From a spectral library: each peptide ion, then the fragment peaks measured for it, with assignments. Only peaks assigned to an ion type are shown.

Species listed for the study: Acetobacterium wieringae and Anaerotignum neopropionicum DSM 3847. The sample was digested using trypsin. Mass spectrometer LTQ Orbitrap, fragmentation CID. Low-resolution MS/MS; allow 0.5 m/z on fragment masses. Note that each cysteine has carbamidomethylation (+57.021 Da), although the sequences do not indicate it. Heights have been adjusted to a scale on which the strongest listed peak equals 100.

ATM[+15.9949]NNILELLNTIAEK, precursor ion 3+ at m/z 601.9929
347.31 | 17% (y3) / 452.30 | 8% (b8++) / 508.74 | 58% (b9++) / 565.15 | 100% (b10++) / 644.24 | 15% (b6-NH3) / 657.36 | 45% (y6-H2O) / 658.41 | 18% (y6-H2O isotope) / 661.27 | 26% (b6) /
663.87 | 7% (b12-H2O++) / 673.04 | 39% (b12++) / 729.55 | 24% (b13++) / 756.13 | 23% (b14-H2O++) / 764.94 | 43% (b14++) / 788.41 | 35% (y7) / 829.22 | 46% (b15++) / 901.57 | 19% (y8) /
903.37 | 62% (b8) / 1016.51 | 37% (b9)
Probability: 99%

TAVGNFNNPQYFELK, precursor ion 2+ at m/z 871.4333
260.29 | 5% (y2) / 371.23 | 8% (y3-H2O) / 389.21 | 11% (y3) / 426.26 | 6% (b5-NH3) / 536.32 | 36% (y4) / 537.37 | 7% (y4 isotope) / 573.32 | 15% (b6-NH3) / 590.27 | 7% (b6) /
686.32 | 6% (b7-H2O) / 687.25 | 10% (b7-NH3) / 699.32 | 21% (y5) / 700.38 | 7% (y5 isotope) / 704.23 | 5% (b7) / 736.04 | 22% (y12++) / 785.63 | 99% (y13++) / 800.35 | 8% (b8-H2O) /
818.38 | 24% (b8) / 819.27 | 5% (b8 isotope) / 924.39 | 100% (y7) / 925.49 | 42% (y7 isotope) / 1038.48 | 44% (y8) / 1039.56 | 18% (y8 isotope) / 1152.53 | 64% (y9) / 1153.58 | 21% (y9 isotope) /
1188.46 | 7% (b11-H2O) / 1189.51 | 22% (b11-NH3) / 1190.46 | 6% (b11-NH3 isotope) / 1206.57 | 16% (b11) / 1207.63 | 7% (b11 isotope) / 1336.53 | 10% (b12-NH3) / 1353.50 | 14% (b12) / 1413.61 | 5% (y11) /
1470.63 | 19% (y12) / 1471.76 | 11% (y12 isotope) / 1595.75 | 14% (b14) / 1596.65 | 5% (b14 isotope)
Probability: 99%